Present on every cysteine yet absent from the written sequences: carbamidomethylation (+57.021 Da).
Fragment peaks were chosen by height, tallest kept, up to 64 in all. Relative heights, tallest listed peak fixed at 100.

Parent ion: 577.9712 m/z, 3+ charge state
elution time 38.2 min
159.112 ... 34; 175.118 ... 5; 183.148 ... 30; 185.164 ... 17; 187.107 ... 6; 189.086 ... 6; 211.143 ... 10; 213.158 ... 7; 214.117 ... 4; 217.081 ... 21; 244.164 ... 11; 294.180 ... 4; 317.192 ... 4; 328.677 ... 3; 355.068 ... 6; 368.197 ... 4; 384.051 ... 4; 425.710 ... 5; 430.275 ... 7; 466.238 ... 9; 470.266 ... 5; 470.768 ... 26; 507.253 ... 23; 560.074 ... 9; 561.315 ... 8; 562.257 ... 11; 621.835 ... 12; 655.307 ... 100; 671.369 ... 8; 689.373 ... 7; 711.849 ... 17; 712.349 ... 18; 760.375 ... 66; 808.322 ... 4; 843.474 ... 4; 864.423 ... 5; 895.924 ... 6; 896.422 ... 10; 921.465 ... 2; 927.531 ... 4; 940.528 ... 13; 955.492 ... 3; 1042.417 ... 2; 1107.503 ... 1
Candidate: VLPISVSADDEFRQR (0.99)
Modifications: none | Elemental formula: C75H122N22O25 | Theoretical neutral mass: 1730.8951 Da | Mass error: -1.9 ppm | Backbone bonds with an ion: 7 of 14
Fragment annotation: 655.31 [y11^2]; 760.38 [y13^2]; 159.11 [int. SV-CO]; 183.15 [int. LP-CO]; 507.25 [y13^3]; 712.35 [y12^2 isotope]; 711.85 [y12^2]; 185.16 [a2]; 562.26 [y9^2]; 211.14 [int. LP]; 213.16 [b2]; 187.11 [int. SV]; 425.71 [y6^2]; 175.12 [y1]; 368.20 [y5^2]

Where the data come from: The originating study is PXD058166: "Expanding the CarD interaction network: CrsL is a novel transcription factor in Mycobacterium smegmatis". Sampled organism(s): Mycolicibacterium smegmatis. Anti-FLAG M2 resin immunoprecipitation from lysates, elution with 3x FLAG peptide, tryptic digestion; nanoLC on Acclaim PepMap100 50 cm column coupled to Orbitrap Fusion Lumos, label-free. Sample conditions: material: cells; genotype: ApeB-FLAG; treatment: anhydrotetracycline induction; dose: 10 ng/mL anhydrotetracycline; time: stationary phase (24 h); medium: Middlebrook 7H9 with 0.2% glycerol and 0.05% Tween 80; extract: anti-FLAG immunoprecipitation eluate. Digestion protease: trypsin. The fragmentation method was HCD, and the measurements were made on Orbitrap Fusion Lumos.